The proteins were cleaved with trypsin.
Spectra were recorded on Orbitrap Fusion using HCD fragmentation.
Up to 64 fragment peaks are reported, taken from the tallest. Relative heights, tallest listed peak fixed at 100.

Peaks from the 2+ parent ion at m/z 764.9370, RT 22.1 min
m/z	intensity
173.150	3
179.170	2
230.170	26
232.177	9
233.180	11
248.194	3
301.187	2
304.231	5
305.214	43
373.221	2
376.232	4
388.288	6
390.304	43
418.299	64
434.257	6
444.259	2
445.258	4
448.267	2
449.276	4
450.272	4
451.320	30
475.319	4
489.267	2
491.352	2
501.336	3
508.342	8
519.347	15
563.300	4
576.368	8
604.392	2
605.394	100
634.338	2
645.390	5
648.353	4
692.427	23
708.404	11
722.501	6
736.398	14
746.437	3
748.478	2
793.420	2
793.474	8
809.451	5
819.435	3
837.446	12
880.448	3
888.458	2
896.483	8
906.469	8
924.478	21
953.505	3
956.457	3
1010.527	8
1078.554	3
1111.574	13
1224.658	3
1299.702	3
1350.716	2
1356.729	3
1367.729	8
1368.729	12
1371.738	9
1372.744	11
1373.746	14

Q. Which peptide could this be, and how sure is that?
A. [+304.2071]-ITGC[+57.0215]TSPGK[+304.2071]
Confidence in the match: near certain, 99%

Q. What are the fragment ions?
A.
305.214	tag ion
390.304	a1
418.299	b1
451.320	y1
491.352	a2
501.336	b2-18
508.342	y2
519.347	b2
576.368	b3
605.394	y3
692.427	y4
708.404	a4
736.398	b4
793.474	y5
809.451	a5
819.435	b5-18
837.446	b5
896.483	a6
906.469	b6-18
924.478	b6
953.505	y6
1010.527	y7
1078.554	b8
1111.574	y8